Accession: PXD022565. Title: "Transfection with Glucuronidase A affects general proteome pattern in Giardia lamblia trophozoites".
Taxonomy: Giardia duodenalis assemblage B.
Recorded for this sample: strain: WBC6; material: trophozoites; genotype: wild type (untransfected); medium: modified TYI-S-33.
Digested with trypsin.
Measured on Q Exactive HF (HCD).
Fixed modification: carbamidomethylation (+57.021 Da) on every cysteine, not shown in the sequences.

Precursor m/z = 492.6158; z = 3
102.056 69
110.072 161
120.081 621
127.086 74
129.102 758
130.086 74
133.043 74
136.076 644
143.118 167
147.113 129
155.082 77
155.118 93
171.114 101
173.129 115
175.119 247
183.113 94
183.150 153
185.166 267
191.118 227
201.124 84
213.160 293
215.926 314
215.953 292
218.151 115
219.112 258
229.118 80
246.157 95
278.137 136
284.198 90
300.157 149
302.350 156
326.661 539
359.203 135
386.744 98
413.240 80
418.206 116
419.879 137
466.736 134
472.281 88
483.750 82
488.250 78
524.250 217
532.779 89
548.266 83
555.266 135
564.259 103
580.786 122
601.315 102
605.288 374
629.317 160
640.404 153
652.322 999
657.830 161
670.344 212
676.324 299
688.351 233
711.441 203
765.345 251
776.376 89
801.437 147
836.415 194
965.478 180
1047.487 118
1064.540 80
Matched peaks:
ion	m/z
y(5)	652.322
y(5)^2+	326.661
y(1)	175.119
b(7)	711.441
y(8)	965.478
Imm-H	110.072
b(6)	640.404
internal VEA	300.157
y(4)^2+	278.137
y(4)	555.266
y(3)	418.206
b(2)-NH3	183.113
internal AVI	284.198
y(9)^2+	532.779
internal IVEA	413.240
y(9)	1064.540
Imm-E	102.056
Candidate: KAVIVEALPHNER, probability 99%
PTMs: none; Molecular formula: C65H110N20O19; Calculated mass: 1474.8256 Da; Precursor error: -0.0 ppm; Backbone bonds with an ion: 8 of 12; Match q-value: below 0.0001
Probably mixed in: YGPIDGVCKEPSR/3 at m/z 493.24, with y(3) 359.203, y(4) 488.250, y(6) 776.376, y(9) 1047.487